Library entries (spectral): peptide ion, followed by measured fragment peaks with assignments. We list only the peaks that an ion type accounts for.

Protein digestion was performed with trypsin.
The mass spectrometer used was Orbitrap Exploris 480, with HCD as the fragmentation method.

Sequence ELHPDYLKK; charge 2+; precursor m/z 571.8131
110.071: 64 imm. H
129.102: 60 y1-H2O
130.086: 19 y1-NH3
147.113: 39 y1
215.139: 16 a2
251.151: 4 internal-LH
257.196: 4 y2-H2O
275.207: 14 y2
362.182: 29 b3-H2O
376.150: 13 internal-PDY
380.192: 54 b3
441.745: 8 y7-H2O^2+
450.750: 56 y7^2+
489.232: 10 internal-PDYL
507.291: 4 y8^2+
551.355: 10 y4
562.807: 60 precursor-H2O^2+
592.273: 4 b5
617.330: 10 internal-PDYLK
666.383: 4 y5
737.321: 7 b6-H2O
745.422: 4 y6-H2O
755.333: 8 b6
763.433: 100 y6
840.424: 5 a7
850.404: 10 b7-H2O
868.421: 15 b7
900.495: 11 y7
978.502: 6 b8-H2O
996.514: 9 b8
Est. probability: 0.99